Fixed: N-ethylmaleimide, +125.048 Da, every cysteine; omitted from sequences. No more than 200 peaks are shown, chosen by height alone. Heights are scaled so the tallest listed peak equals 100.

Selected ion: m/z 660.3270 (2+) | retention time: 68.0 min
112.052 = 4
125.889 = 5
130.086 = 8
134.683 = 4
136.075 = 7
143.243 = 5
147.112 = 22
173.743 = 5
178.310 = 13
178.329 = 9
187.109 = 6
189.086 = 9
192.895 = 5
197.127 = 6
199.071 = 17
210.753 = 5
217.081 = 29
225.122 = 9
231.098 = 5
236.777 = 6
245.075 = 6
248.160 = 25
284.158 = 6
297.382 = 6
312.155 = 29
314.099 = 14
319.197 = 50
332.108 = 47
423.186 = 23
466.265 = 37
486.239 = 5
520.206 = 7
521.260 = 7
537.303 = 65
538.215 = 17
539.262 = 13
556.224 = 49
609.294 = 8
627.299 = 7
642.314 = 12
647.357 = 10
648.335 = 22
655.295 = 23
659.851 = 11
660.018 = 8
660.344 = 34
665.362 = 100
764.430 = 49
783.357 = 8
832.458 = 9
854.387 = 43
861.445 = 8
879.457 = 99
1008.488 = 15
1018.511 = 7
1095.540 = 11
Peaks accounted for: 147.112 y1; 248.160 y2; 319.197 y3; 466.265 y4; 537.303 y5; 665.362 y6; 764.430 y7; 879.457 y8; 1095.540 y10; 225.122 b2; 312.155 b3; 556.224 b5; 655.295 b6; 783.357 b7; 854.387 b8; 130.086 y1-NH3; 647.357 y6-H2O; 648.335 y6-NH3; 861.445 y8-H2O; 539.262 y10-H2O²⁺; 423.186 b4-H2O; 538.215 b5-H2O; 197.127 a2; 284.158 a3; 627.299 a6; 189.086 int. SE-CO; 199.071 int. SE-H2O; 217.081 int. SE; 245.075 int. ED; 314.099 int. SED-H2O; 332.108 int. SED
Sequence: (-17.03)-QLSEDVQAFATK
Probability correct: 99%
Modifications: cyclisation to pyroglutamate on the N-terminus
Elemental formula: C58H90N14O21
Theoretical neutral mass: 1318.6405 Da
Mass error: -0.8 ppm
Explained intensity: 81%
Cleavages seen: 10 of 11
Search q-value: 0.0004
Observed mass: 1318.639 Da
Order taken from the database: Q1-L2

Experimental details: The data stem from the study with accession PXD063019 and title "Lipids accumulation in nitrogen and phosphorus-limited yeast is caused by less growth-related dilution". Organisms in this study: Yarrowia lipolytica and Rhodotorula toruloides. The sample: strain: IFO0880; material: cells; method: label-free data-dependent acquisition, Orbitrap Fusion Lumos. Proteolysis: trypsin. The technique used to fragment the peptides was HCD.